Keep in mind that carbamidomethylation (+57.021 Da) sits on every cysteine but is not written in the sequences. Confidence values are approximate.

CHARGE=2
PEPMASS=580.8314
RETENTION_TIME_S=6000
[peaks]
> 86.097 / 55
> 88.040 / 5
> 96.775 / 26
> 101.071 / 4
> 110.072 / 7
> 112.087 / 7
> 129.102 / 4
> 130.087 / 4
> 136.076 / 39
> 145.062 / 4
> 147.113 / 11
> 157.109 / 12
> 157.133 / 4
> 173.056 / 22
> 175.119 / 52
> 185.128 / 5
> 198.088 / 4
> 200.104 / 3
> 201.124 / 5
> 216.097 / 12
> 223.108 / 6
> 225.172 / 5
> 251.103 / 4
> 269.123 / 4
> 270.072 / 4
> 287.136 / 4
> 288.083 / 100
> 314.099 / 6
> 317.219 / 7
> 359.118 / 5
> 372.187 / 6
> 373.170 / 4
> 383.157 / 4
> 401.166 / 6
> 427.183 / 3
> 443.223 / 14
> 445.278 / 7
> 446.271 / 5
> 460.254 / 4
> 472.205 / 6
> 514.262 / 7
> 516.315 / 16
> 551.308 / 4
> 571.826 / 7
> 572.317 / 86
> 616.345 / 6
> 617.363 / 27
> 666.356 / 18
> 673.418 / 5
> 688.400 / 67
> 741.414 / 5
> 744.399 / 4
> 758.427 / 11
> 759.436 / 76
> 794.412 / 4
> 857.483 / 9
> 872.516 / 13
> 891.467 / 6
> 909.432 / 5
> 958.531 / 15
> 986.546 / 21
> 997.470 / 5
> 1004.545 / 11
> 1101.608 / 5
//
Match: RIFQGVGVER
Estimated confidence: confident, 99%
Other candidates: none found
Precursor error: +1.8 ppm | Explained intensity: 34% | Bond coverage: 8 of 9 | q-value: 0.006 | Precursor neutral mass: 1159.648 Da
Fragment matches:
m/z 572.317: precursor-NH3^2
m/z 86.097: L/I immonium
m/z 175.119: y1
m/z 986.546: b9
m/z 443.223: y4-NH3
m/z 157.109: y1-H2O
m/z 1004.545: y9
m/z 758.427: b7
m/z 857.483: b8
m/z 112.087: R-NH3 immonium
m/z 571.826: precursor-H2O^2
m/z 891.467: y8
m/z 616.345: y6
m/z 741.414: b7-NH3
m/z 101.071: Q immonium
m/z 287.136: y2-NH3
m/z 460.254: y4
m/z 744.399: y7

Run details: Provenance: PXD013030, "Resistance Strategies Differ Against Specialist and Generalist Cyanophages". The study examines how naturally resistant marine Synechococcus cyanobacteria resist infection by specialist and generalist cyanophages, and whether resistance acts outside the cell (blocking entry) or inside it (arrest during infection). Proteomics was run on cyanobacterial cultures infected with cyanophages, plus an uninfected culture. The proteins were cleaved with trypsin. Which instrument and fragmentation? Q Exactive and HCD.